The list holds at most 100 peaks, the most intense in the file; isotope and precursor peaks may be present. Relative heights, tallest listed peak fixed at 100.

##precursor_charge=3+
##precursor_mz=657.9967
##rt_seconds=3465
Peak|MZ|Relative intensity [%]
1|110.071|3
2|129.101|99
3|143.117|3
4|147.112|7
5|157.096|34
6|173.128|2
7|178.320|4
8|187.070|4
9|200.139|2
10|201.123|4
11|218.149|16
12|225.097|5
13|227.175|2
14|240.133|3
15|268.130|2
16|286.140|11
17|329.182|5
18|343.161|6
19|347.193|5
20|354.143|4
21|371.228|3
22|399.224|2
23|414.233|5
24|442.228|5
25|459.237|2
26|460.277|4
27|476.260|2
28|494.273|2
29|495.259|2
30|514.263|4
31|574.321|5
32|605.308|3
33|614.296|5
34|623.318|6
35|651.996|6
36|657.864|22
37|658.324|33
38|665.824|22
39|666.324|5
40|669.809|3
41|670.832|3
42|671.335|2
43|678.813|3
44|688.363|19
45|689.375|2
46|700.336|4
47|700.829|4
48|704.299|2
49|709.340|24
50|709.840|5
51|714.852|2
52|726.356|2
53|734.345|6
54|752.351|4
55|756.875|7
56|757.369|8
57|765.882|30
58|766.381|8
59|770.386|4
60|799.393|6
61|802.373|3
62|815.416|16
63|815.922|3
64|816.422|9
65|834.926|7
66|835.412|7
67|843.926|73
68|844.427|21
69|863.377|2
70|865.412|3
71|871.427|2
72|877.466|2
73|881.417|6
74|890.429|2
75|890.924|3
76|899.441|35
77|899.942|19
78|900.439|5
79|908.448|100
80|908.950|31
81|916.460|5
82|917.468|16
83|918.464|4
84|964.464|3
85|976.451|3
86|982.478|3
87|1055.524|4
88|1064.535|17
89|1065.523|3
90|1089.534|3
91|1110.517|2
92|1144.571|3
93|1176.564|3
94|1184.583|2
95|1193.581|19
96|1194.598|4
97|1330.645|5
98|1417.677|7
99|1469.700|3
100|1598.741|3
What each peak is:
y1 +K	147.112
y2 +A	218.149
y3 +E	347.193
y4 +L	460.277
y5 +N	574.321
y6 +N	688.363
y8 +TQ	917.468
y8++	459.237
y9 +F	1064.535
y10 +Q[Deamidated]	1193.581
y11 +H	1330.645
y11++	665.824
y12 +S	1417.677
y12++	709.340
y13++ +L	765.882
y14++ +V	815.416
y15++ +G	843.926
b2 +GV	157.096
b3 +E	286.140
b4 +G	343.161
b5 +V	442.228
b9	908.448
b10 +F	1055.524
y2-H2O	200.139
y2-NH3	201.123
y3-H2O	329.182
y7-NH3	799.393
y10-NH3	1176.564
y12-H2O++	700.336
y12-NH3++	700.829
y13-H2O++	756.875
y13-NH3++	757.369
y15-H2O++	834.926
y15-NH3++	835.412
y16-H2O++	899.441
b3-H2O	268.130
b9-H2O	890.429
a2	129.101
a5	414.233
precursor-H2O+++	651.996
int EG	187.070
int SH	225.097
int SHQ[Deamidated]	354.143
int EGVL	399.224
imm(H)	110.071
y11++ iso1	666.324
y12++ iso1	709.840
y13++ iso1	766.381
y14++ iso1	815.922
y15++ iso1	844.427
y16-H2O++ iso1	899.942
y16-H2O++ iso2	900.439
y8 iso1	918.464
First choice: GVEGVLSHQ[Deamidated]FTQNNLEAK - likely
Neutral mass: 1970.968 Da

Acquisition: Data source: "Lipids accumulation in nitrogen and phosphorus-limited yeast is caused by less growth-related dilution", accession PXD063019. The study covers Yarrowia lipolytica and Rhodotorula toruloides. Sample details: strain: IFO0880; material: cells; method: label-free data-dependent acquisition, Orbitrap Fusion Lumos. Cleaved with trypsin. Fragmentation used: HCD.